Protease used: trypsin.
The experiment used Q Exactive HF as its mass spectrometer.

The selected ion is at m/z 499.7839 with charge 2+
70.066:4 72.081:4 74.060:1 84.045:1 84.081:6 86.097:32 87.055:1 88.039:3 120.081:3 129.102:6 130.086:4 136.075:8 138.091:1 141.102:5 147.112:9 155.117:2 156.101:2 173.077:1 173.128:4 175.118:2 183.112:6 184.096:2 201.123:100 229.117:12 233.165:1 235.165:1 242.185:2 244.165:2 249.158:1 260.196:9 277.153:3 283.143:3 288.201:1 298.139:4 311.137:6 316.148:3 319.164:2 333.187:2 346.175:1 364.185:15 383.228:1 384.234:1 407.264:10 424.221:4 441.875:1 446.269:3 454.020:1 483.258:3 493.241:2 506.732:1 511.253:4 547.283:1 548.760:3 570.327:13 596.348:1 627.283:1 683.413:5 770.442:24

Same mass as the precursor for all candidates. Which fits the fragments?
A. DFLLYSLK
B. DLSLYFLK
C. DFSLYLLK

Answer: B

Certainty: 0.99
Annotated peaks:
| m/z | ion |
|---|---|
| 147.112 | y1 |
| 260.196 | y2 |
| 407.264 | y3 |
| 570.327 | y4 |
| 683.413 | y5 |
| 770.442 | y6 |
| 229.117 | b2 |
| 316.148 | b3 |
| 129.102 | y1-H2O |
| 130.086 | y1-NH3 |
| 242.185 | y2-H2O |
| 277.153 | y4-NH3^2 |
| 298.139 | b3-H2O |
| 88.039 | a1 |
| 201.123 | a2 |
| 283.143 | internal YF-CO |
| 311.137 | internal YF |
| 346.175 | internal SLY-H2O |
| 364.185 | internal SLY |
| 424.221 | internal LYF |
| 511.253 | internal SLYF |
| 84.081 | imm(K-NH3) |
| 86.097 | imm(L/I) |
| 120.081 | imm(F) |
| 136.075 | imm(Y) |